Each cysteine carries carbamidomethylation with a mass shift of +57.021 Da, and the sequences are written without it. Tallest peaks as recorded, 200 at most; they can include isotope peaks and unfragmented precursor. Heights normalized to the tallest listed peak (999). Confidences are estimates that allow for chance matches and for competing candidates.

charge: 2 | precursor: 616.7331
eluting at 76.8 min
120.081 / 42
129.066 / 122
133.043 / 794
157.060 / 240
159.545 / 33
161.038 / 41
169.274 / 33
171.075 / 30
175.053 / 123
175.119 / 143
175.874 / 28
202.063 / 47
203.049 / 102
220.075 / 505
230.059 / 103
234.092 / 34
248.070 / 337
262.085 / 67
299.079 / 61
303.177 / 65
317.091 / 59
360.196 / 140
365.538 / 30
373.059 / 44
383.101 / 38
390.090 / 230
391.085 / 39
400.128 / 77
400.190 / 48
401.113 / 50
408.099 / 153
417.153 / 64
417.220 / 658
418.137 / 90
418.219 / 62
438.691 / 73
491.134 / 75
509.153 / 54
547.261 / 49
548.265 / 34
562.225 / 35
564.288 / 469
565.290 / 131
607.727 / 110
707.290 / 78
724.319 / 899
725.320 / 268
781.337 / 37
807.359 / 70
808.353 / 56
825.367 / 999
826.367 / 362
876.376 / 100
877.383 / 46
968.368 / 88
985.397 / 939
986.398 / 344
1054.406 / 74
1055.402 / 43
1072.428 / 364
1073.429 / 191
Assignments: 175.12: y1 +R; 303.18: y2 +Q; 360.20: y3 +G; 417.22: y4 +G; 564.29: y5 +F; 724.32: y6 +C; 825.37: y7 +T; 985.40: y8 +C; 1072.43: y9 +S; 248.07: b2 +CS; 408.10: b3 +C; 400.19: y4-NH3; 547.26: y5-NH3; 707.29: y6-NH3; 807.36: y7-H2O; 968.37: y8-NH3; 230.06: b2-H2O; 390.09: b3-H2O; 491.13: b4-H2O; 133.04: a1; 220.08: a2; 607.73: precursor-H2O(2+); 234.09: int CT-CO; 262.09: int CT; 120.08: imm. F; 418.22: y4+i; 548.27: y5-NH3+i; 565.29: y5+i; 725.32: y6+i; 826.37: y7+i; 986.40: y8+i; 1073.43: y9+i
Sequence: CSCTCFGGQR - very strong
Elemental formula: C46H73N17O17S3
Monoisotopic mass: 1231.4532 Da
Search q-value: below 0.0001
Source protein: Fibronectin (FN1, P02751)
Taxon: Homo sapiens
Neutral mass: 1231.452 Da
Specificity: one end was not made by the enzyme
Residues the ladder does not order: none

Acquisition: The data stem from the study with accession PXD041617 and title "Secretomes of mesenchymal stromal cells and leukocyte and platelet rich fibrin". Sample from Homo sapiens. Recorded for this sample: material: L-PRF conditioned medium; extract: conditioned medium, 3 kDa ultrafiltration. Protein cleavage by trypsin. Which instrument and fragmentation? LTQ Orbitrap Elite and HCD.